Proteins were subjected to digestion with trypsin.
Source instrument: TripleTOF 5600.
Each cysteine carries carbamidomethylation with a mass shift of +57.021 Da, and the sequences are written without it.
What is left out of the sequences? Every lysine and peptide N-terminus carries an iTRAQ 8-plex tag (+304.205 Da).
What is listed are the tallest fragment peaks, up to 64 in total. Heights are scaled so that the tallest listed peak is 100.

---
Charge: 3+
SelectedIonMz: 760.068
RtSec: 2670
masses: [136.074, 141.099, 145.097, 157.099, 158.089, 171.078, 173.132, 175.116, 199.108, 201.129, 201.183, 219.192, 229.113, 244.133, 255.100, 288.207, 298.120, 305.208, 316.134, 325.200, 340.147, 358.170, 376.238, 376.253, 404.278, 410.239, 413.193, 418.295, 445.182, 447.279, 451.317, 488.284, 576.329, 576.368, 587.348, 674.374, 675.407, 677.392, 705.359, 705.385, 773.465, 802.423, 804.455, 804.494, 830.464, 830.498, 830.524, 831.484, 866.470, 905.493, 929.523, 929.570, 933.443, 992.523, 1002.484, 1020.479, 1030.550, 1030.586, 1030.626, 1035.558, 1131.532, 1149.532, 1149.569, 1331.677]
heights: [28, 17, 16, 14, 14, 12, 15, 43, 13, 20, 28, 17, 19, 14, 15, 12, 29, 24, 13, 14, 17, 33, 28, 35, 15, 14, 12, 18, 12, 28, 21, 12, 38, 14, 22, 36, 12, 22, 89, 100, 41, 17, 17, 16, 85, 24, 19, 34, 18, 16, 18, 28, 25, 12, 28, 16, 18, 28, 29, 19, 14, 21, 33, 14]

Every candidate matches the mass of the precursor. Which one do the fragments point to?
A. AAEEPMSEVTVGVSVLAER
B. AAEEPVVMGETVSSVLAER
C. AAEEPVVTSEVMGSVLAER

Candidate A. Count of matched b and y ions: 14 for A, 9 for B and 9 for C.

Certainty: 0.99
What each peak is:
mz,ion
175.116,y1
298.120,internal-PMS-H2O
316.134,internal-PMS
358.170,y3-NH3
376.253,b1
447.279,b2
488.284,y4
576.329,b3
587.348,y5
674.374,y6
705.385,b4
773.465,y7
802.423,b5
830.464,y8
1002.484,b7-H2O
1020.479,b7
1030.586,y10
1131.532,b8-H2O
1149.532,b8